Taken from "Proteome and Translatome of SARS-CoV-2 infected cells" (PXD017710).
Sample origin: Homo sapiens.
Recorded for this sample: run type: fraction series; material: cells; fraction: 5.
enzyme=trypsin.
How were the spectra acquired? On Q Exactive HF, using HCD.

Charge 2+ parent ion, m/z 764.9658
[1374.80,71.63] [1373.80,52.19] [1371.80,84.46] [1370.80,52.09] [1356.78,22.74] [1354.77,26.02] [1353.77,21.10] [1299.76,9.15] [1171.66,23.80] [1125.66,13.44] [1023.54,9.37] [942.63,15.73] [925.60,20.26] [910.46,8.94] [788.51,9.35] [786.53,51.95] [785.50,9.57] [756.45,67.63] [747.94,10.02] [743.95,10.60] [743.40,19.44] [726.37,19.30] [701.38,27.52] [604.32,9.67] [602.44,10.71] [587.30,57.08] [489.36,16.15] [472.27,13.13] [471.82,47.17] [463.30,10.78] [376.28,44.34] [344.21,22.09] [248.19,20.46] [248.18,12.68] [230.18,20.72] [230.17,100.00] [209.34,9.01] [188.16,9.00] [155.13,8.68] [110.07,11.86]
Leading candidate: (tmt)-NQDRPSLLK(tmt) - 0.99
Molecular formula: C61[13C]8H119N17[15N]2O19; Calculated monoisotopic mass: 1527.9139 Da; Mass error: +2.1 ppm; Share of listed intensity explained: 49%; Source protein: Ceramide synthase 2 (CERS2, Q96G23); Protein positions: 123-131; Taxon: Homo sapiens; Neutral mass: 1527.917 Da; Order taken from the database: P5-S6
Annotated peaks:
230.17 whole tag
756.45 prec-NH3++
587.30 b3
786.53 y5
471.82 y6++
376.28 y1
344.21 b1
925.60 y6-NH3
743.40 b4
726.37 b4-NH3
489.36 y2
942.63 y6
472.27 b2
463.30 y6-NH3++
602.44 y3
1023.54 b7-NH3
910.46 b6-NH3